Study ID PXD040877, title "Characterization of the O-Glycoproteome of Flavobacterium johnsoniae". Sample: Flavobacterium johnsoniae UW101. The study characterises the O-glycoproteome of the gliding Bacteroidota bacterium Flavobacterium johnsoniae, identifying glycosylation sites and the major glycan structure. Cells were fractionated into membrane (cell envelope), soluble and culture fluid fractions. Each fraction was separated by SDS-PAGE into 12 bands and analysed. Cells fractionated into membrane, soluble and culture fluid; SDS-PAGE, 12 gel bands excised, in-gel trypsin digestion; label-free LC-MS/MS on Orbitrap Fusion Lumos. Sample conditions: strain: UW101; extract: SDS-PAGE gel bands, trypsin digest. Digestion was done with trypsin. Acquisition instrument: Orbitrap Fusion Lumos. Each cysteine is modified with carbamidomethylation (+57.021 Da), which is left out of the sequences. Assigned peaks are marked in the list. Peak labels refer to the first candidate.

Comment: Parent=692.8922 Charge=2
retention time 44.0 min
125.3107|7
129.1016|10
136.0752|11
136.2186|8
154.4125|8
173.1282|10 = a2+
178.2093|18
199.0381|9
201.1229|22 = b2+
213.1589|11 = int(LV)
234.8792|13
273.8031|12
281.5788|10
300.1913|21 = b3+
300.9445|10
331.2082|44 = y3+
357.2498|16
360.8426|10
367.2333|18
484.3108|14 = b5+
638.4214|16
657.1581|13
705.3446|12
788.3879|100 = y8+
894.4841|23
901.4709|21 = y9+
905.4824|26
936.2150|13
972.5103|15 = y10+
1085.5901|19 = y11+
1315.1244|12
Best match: SLVLALPGSTN(deam)GVR (confidence 90%)
Calculated mass: 1383.7722 Da | Precursor mass error: -1.7 ppm | Intensity explained: 50% | Cleavages seen: 6 of 13 | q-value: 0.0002 | Protein match: Molybdopterin adenylyltransferase (Fjoh_4637, A5FAY6) | Protein positions: 266-279